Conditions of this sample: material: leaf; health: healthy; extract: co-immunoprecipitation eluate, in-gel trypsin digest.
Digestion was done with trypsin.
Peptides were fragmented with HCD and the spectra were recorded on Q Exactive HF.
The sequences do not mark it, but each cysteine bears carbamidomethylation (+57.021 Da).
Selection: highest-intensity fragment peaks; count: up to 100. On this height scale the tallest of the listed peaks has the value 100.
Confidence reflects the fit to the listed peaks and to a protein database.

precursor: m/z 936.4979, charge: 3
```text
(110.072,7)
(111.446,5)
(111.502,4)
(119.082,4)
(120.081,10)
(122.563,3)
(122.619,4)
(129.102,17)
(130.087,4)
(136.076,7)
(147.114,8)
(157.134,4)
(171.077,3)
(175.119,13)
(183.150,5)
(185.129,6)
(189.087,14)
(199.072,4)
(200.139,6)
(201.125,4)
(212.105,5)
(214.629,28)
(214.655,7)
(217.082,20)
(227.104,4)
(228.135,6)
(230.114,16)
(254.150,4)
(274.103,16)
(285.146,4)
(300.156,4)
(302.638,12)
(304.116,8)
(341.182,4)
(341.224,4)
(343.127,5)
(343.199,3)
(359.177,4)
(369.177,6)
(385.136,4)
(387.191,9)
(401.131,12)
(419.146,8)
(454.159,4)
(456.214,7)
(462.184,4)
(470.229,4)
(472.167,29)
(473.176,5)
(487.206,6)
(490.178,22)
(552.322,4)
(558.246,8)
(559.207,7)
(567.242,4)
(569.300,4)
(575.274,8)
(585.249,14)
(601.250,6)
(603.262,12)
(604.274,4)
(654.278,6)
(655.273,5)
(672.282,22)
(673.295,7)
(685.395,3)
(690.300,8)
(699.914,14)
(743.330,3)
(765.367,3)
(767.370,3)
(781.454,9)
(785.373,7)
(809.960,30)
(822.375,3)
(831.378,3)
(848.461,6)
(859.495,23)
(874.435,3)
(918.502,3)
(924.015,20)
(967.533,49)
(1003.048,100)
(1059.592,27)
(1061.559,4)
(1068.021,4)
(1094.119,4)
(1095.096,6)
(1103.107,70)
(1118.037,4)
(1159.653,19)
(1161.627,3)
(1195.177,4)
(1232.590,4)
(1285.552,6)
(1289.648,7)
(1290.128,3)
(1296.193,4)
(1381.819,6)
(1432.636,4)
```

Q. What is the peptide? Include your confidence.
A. SESDALSIASEVGYPVVVRPSYVLGGR
Assignment confidence: high

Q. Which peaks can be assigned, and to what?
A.
immonium Y 136.076
int(AL-CO) 157.134
y1 175.119
int(AL) 185.129
a2 189.087
b2-H2O 199.072
int(LS) 201.125
b2 217.082
int(LGG) 228.135
int(SDA) 274.103
int(DAL) 300.156
b3 304.116
int(SDAL) 387.191
b4-H2O 401.131
b4 419.146
a5 462.184
b5-H2O 472.167
b5 490.178
y10²⁺ 552.322
b6-H2O 585.249
b6 603.262
b7-H2O 672.282
b7 690.300
y13²⁺ 699.914
y14²⁺ 781.454
b8-H2O 785.373
y15²⁺ 809.960
y8 848.461
y16²⁺ 859.495
y17²⁺ 924.015
y18²⁺ 967.533
y19²⁺ 1003.048
y20²⁺ 1059.592
y21-H2O²⁺ 1094.119
y21²⁺ 1103.107
y22²⁺ 1159.653
y23²⁺ 1195.177
y25²⁺ 1296.193
y13-NH3 1381.819